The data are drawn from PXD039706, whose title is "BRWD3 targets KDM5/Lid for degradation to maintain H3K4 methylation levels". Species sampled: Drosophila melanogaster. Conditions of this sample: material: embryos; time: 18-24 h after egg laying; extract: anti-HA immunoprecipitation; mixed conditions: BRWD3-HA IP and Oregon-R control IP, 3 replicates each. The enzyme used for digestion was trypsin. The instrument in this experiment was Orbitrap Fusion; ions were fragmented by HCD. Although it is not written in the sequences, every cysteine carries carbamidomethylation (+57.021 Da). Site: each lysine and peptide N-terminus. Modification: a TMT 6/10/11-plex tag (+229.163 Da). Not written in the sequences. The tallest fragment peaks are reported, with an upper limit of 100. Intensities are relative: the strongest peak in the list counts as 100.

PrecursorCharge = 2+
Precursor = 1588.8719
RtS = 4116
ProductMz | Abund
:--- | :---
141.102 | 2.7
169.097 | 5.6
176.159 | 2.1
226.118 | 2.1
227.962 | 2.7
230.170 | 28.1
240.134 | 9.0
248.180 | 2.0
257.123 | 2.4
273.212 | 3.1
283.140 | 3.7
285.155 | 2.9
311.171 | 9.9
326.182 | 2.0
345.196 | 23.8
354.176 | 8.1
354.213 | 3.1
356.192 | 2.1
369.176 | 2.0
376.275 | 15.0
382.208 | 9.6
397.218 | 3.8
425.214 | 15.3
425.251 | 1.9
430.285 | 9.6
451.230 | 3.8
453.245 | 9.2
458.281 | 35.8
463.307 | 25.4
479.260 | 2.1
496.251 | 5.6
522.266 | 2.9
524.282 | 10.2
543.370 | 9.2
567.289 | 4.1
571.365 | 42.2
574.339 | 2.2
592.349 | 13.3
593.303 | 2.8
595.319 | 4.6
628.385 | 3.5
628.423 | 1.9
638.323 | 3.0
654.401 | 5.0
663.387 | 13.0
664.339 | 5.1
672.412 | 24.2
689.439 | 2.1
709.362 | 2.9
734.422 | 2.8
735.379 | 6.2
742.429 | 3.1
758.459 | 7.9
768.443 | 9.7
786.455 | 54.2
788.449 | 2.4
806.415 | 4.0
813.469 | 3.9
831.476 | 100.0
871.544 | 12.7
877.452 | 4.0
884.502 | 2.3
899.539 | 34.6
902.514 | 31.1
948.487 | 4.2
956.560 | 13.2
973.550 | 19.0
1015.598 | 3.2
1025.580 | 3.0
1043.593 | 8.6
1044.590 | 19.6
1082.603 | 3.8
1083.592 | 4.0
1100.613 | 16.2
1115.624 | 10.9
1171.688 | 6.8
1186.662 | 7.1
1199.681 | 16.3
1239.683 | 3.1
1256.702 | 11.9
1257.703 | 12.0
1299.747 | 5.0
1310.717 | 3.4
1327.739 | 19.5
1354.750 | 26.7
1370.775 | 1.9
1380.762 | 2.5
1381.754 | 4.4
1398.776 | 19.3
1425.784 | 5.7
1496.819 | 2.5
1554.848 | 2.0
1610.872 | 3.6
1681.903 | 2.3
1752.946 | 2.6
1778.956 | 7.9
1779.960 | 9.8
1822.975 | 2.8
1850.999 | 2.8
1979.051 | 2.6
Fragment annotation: 376.275 [y1 +K]; 463.307 [y2 +S]; 592.349 [y3 +E]; 663.387 [y4 +A]; 734.422 [y5 +A]; 831.476 [y6 +P]; 902.514 [y7 +A]; 973.550 [y8 +A]; 1044.590 [y9 +A]; 1115.624 [y10 +A]; 1186.662 [y11 +A]; 1257.703 [y12 +A]; 1354.750 [y13 +P]; 1425.784 [y14 +A]; 1496.819 [y15 +A]; 1610.872 [y17 +GG]; 1681.903 [y18 +A]; 1778.956 [y19 +P]; 345.196 [b1 +D]; 458.281 [b2 +L]; 571.365 [b3 +I]; 672.412 [b4 +T]; 786.455 [b5 +N]; 899.539 [b6 +I]; 956.560 [b7 +G]; 1043.593 [b8 +S]; 1100.613 [b9 +G]; 1199.681 [b10 +V]; 1256.702 [b11 +G]; 1327.739 [b12 +A]; 1398.776 [b13 +A]; 1822.975 [b19]; 574.339 [y3-H2O]; 813.469 [y6-H2O]; 884.502 [y7-H2O]; 654.401 [b4-H2O]; 768.443 [b5-H2O]; 1025.580 [b8-H2O]; 1082.603 [b9-H2O]; 1083.592 [b9-NH3]; 1239.683 [b11-NH3]; 1310.717 [b12-NH3]; 1380.762 [b13-H2O]; 1381.754 [b13-NH3]; 430.285 [a2]; 543.370 [a3]; 758.459 [a5]; 871.544 [a6]; 1015.598 [a8]; 1171.688 [a10]; 1299.747 [a12]; 1370.775 [a13]; 141.102 [int(AP-CO)]; 169.097 [int(AP)]; 226.118 [int(PAG)]; 240.134 [int(AAP)]; 257.123 [int(AGGA)]; 283.140 [int(PAGG)]; 285.155 [int(NIG)]; 311.171 [int(AAPA)]; 354.176 [int(PAGGA)]; 369.176 [int(PAAE)]; 382.208 [int(PAAAA)]; 425.214 [int(PAGGAA)]; 453.245 [int(PAAAAA)]; 230.170 [whole tag]; 1779.960 [y19 M+1]
Call: DLITNIGSGVGAAPAGGAAPAAAAAAPAAESK - confident
Modified residues: only the fixed ones; Error: +1.6 ppm; Intensity explained: 89%; Species: Drosophila melanogaster; Observed mass: 3175.729 Da